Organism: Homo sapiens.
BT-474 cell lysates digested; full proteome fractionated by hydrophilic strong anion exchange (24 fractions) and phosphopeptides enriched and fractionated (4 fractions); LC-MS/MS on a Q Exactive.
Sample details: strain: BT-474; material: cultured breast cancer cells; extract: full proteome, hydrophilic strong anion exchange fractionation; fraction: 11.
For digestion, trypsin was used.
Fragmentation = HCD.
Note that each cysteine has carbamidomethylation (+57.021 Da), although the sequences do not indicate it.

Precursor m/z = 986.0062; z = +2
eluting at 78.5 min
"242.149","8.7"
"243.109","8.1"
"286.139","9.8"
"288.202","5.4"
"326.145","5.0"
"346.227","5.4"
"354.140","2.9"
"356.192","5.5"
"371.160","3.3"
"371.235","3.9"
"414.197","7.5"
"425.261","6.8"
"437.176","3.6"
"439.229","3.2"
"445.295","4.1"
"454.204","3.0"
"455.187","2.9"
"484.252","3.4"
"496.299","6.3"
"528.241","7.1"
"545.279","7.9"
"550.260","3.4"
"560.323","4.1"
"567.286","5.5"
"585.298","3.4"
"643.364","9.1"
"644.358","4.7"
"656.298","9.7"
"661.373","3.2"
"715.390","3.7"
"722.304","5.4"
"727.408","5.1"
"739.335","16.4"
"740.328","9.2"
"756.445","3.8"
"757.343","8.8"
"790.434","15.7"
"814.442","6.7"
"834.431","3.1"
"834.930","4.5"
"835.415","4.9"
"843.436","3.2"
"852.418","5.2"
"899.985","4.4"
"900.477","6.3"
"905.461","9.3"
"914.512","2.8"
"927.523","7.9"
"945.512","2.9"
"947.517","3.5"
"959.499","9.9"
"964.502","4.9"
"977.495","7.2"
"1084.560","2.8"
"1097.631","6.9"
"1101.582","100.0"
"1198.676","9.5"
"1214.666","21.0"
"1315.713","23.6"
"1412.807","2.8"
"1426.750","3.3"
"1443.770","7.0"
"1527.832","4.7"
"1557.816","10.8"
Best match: [Carbamyl]-EIQNQTLPVDFFAHLR
Assignment confidence: 99%
Modified residues: carbamylation on the N-terminus
Molecular formula: C89H135N25O26
Calculated monoisotopic mass: 1970.0010 Da
Mass error: -1.6 ppm
Backbone bonds with an ion: 13 of 15
Protein: Methionine synthase reductase (MTRR, Q9UBK8)
Position in protein: 75-90
Organism: Homo sapiens
Precursor neutral mass: 1969.998 Da
Order taken from the database: P8-V9, L15-R16
Fragment matches:
242.15,int IQ
243.11,int QN
286.14,b2
288.20,y2
356.19,int IQN
414.20,b3
425.26,y3
484.25,int IQNQ
496.30,y4
528.24,b4
643.36,y5
656.30,b5
739.34,b6-H2O
757.34,b6
790.43,y6
834.43,y14-H2O^2
834.93,y14-NH3^2
843.44,y14^2
852.42,b7-H2O
899.99,y15^2
905.46,y7
977.50,parent-NH3^2
1084.56,y9-NH3
1101.58,y9
1214.67,y10
1315.71,y11
1426.75,y12-NH3
1443.77,y12
1557.82,y13